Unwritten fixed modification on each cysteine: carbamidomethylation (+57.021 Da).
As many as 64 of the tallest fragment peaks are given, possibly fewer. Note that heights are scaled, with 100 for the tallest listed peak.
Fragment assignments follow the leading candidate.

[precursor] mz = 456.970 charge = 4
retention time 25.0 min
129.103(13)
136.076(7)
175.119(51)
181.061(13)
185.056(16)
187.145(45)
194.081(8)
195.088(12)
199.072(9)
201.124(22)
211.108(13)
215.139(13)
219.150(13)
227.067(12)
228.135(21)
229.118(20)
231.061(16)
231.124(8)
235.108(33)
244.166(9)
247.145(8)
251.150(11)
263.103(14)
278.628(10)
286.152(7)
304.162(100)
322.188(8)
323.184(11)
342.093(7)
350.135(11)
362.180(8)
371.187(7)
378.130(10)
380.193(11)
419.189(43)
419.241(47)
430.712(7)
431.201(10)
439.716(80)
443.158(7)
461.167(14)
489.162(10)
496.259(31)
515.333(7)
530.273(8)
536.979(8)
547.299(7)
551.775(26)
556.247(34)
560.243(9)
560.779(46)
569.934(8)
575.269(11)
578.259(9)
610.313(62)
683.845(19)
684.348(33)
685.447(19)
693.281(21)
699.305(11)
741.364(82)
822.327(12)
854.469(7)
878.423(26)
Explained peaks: y2 = 304.162; y6 = 741.364; y7^2 = 439.716; y10^2 = 610.313; y1 = 175.119; y9^2 = 560.779; y3 = 419.189; y4 = 556.247; internal-DF-28 = 235.108; y5 = 684.348; y8^2 = 496.259; y9-18^2 = 551.775; y7 = 878.423; internal-VE-28 = 201.124; b2 = 228.135; internal-VE = 229.118; y11^2 = 683.845; internal-DD = 231.061; internal-DF = 263.103; b2-17 = 211.108; internal-FV-28 = 219.150; internal-HG = 195.088; internal-HGK = 323.184; internal-EIH = 380.193; internal-IH = 251.150; y4^2 = 278.628; internal-DDF = 378.130; y7-17^2 = 431.201; y6-18^2 = 362.180; internal-FV = 247.145; y6^2 = 371.187; y7-18^2 = 430.712; y2-18 = 286.152
Match: VQDDFVEIHGKHN(+0.98)ER with an M+1 precursor, more likely than not, 70%; VQ(+0.98)DDFVEIHGKHN(+0.98)ER, less likely, 15%; something else, less likely, 15%
Deamidation and a 13C precursor both add about 1 Da.
Protein: Alpha-crystallin A chain (CRYAA, P02489); Residues: 89-103; Measured neutral mass: 1823.851 Da (M+1 peak)

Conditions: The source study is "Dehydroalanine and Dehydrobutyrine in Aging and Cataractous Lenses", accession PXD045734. The sample was taken from Homo sapiens. Digestion protease: trypsin. Instrument: Q Exactive, HCD.